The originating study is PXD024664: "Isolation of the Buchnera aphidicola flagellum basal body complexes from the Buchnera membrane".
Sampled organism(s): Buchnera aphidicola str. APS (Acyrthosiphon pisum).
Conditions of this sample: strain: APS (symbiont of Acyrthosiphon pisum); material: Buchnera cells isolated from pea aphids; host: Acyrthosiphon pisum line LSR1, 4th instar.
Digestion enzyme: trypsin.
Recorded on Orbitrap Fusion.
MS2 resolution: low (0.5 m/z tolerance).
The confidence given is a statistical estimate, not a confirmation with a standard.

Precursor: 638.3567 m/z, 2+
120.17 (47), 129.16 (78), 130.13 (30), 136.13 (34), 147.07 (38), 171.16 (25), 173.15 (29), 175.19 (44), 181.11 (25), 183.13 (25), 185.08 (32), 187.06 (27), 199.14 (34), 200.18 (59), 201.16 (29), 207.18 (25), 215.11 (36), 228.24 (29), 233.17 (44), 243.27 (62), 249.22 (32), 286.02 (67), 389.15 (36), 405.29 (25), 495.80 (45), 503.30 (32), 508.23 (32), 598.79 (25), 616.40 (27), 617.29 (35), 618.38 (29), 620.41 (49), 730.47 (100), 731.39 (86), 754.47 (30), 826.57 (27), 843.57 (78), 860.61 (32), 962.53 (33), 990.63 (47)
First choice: GDIFININNKK
Est. probability: 0.99
Error: +0.4 ppm
Bond coverage: 8 of 10
Protein match: Ancillary SecYEG translocon subunit (BU608, P57663)
Measured neutral mass: 1274.699 Da
Interpreted peaks: 730.47 (y6); 129.16 (y1-H2O); 843.57 (y7); 286.02 (b3); 990.63 (y8); 120.17 (imm F); 495.80 (y8++); 147.07 (y1); 389.15 (y3); 503.30 (y4); 173.15 (b2); 616.40 (y5); 826.57 (y7-NH3); 405.29 (a4)